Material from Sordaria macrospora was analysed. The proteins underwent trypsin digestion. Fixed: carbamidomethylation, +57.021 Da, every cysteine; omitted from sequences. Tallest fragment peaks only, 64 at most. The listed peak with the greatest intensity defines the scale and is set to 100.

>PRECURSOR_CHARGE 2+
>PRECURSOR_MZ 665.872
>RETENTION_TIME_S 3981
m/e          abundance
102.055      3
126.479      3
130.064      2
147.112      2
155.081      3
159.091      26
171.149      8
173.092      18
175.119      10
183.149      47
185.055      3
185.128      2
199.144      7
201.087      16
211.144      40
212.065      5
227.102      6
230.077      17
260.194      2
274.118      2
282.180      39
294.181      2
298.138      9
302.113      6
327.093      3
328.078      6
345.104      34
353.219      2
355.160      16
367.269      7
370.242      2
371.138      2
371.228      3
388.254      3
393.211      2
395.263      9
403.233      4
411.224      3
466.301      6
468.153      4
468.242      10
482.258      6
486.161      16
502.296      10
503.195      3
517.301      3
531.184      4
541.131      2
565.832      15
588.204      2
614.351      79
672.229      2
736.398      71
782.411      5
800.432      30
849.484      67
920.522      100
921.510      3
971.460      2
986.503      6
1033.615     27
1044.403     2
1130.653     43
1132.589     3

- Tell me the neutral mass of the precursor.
  Result 1329.729 Da; calc: (m/z − 1.00728) × 2.

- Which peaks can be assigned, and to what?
  175.119: y1+ +R, 403.233: y3+ +VE, 502.296: y4+ +V, 736.398: y6+ +AY, 849.484: y7+ +L, 920.522: y8+ +A, 1033.615: y9+ +L, 517.301: y9++, 1130.653: y10+ +P, 565.832: y10++, 201.087: b2+ +AE, 298.138: b3+ +P, 411.224: b4+ +L, 482.258: b5+ +A, 393.211: b4-H2O+, 173.092: a2+, 171.149: int. VV-CO, 183.149: int. PL-CO, 185.128: int. LA, 199.144: int. VV, 211.144: int. PL, 227.102: int. EP, 282.180: int. PLA, 395.263: int. PLAL, 466.301: int. PLALA, 102.055: E immonium

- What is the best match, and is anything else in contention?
  AEPLALAYVVER
Confidence in the match: 99%

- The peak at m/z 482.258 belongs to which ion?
  Peak m/z 482.258 -> b5+: the first 5 residues (AEPLA), charge 1+.